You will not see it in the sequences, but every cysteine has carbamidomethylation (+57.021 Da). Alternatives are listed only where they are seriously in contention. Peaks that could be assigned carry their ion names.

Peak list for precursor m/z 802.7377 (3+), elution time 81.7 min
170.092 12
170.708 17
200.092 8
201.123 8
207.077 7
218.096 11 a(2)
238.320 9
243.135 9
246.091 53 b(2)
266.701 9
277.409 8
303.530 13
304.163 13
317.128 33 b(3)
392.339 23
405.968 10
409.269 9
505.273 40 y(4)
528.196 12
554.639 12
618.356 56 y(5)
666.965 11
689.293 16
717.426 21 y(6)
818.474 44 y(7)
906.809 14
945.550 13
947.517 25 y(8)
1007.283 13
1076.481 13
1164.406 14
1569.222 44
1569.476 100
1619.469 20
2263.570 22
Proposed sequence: NMAIEVM(+15.99)GQIQDLETVLTQTR
Confidence: 90%
Mods: oxidation on M7; Elemental formula: C100H172N28O36S2; Monoisotopic mass: 2405.1930 Da; Error: -0.7 ppm; Matched intensity: 38%; Backbone bonds with an ion: 7 of 20; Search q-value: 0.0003; Neutral mass: 2405.191 Da; Residues the ladder does not order: N1-M2, I4-L13, T18-R21

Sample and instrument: Source species: Schistosoma mansoni. Experimental condition: material: esophageal fragment; time: adult, 45 days after mouse infection. The sample was digested using trypsin.